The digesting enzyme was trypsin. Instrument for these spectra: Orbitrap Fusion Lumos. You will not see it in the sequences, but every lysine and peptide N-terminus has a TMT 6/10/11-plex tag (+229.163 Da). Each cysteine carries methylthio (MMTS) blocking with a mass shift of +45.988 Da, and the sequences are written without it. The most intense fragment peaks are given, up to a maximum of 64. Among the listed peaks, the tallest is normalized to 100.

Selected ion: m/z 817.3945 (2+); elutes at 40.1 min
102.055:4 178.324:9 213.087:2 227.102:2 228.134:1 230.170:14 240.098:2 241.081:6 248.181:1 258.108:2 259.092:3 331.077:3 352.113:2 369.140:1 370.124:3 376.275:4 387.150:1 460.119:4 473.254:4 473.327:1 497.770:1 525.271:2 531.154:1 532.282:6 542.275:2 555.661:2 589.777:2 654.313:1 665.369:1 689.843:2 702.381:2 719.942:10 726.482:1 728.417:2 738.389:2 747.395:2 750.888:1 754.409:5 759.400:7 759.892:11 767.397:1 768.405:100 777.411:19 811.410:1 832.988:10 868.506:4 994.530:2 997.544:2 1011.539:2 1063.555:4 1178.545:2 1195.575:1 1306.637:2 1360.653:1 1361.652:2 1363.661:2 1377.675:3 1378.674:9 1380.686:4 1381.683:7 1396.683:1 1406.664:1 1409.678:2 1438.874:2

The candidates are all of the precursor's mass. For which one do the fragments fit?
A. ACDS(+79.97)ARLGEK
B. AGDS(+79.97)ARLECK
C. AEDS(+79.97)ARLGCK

Option B. b and y ions matched: 1 for A, 7 for B and 2 for C.

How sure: very strong, 99%
What each peak is:
102.055 immonium E
230.170 tag ion
376.275 y1
473.254 b3
497.770 y6^2
525.271 y2
532.282 y7-H3PO4^2
542.275 b4-H3PO4
654.313 y3
767.397 y4
768.405 prec-H3PO4^2
994.530 y6
1011.539 b8-H3PO4
1063.555 y7-H3PO4